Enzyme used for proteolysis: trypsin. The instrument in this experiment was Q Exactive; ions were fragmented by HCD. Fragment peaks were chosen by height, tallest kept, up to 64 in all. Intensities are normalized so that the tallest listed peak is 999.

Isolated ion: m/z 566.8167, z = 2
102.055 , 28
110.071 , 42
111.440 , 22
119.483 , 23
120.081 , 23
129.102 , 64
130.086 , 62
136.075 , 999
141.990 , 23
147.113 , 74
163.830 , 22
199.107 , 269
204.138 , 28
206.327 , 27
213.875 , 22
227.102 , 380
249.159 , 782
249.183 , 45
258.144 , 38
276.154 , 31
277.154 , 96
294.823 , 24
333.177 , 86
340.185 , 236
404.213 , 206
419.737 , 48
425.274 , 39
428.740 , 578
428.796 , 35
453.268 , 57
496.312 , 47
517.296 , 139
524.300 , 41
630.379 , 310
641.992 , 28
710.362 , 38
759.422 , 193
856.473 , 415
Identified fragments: 147.113: y1 +K | 276.154: y2 +E | 333.177: y3 +G | 404.213: y4 +A | 517.296: y5 +L | 630.379: y6 +L | 759.422: y7 +E | 856.473: y8 +P | 428.740: y8++ | 277.154: b2 +YL | 129.102: y1-H2O | 130.086: y1-NH3 | 258.144: y2-H2O | 419.737: y8-H2O++ | 249.159: a2 | 199.107: PE-CO internal | 227.102: PE internal | 340.185: LPE internal | 453.268: LPEL internal | 102.055: imm E | 136.075: imm Y
Putative IDs:
* YLPELLAGEK (near certain, 99%)
Mods: none; Formula: C53H85N11O16; Theoretical neutral mass: 1131.6176 Da; Mass error: +1.1 ppm; Matched intensity: 91%; Bond coverage: 8 of 9; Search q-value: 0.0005